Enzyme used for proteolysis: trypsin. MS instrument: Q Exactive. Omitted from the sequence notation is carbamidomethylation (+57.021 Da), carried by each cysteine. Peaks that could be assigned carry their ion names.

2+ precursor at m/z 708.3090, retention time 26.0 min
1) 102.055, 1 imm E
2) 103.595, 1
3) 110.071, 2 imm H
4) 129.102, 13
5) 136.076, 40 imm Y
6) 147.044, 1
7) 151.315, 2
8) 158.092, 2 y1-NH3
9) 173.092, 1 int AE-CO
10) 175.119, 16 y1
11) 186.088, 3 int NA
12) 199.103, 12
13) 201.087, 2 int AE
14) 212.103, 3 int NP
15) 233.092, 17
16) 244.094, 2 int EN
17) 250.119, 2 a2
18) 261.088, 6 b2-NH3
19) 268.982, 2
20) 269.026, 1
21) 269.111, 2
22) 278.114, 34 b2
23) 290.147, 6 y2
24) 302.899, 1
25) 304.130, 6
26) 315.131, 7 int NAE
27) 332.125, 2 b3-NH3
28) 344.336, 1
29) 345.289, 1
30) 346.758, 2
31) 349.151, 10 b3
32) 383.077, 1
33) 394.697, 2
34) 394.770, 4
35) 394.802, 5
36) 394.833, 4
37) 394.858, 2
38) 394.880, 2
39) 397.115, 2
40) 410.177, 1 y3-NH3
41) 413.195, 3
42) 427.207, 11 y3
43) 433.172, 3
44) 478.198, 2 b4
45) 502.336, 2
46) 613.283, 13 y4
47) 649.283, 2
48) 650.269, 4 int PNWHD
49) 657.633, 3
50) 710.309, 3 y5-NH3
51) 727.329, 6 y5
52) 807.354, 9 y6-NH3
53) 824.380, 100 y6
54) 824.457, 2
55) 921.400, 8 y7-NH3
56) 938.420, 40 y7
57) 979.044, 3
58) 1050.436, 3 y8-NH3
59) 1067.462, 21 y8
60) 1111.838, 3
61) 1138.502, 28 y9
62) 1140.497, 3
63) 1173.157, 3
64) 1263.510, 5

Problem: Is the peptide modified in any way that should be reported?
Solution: No modifications to list.

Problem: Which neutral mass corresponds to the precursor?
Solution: Mass (neutral) 1414.603 Da, computed as (m/z − 1.00728) × 2.

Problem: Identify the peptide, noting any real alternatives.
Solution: YNAENPNWHDR
Reliability: confident, 99%
Other candidates: none found

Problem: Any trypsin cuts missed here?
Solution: No missed cleavages.

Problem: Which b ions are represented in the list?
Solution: b2, b3 and b4.

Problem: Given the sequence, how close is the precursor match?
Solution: Taking 708.3080 as the calculated m/z, the error equals +1.4 ppm.

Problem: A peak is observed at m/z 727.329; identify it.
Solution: The ion observed at m/z 727.329 is y5. It represents the last 5 residues (NWHDR), charge 1+.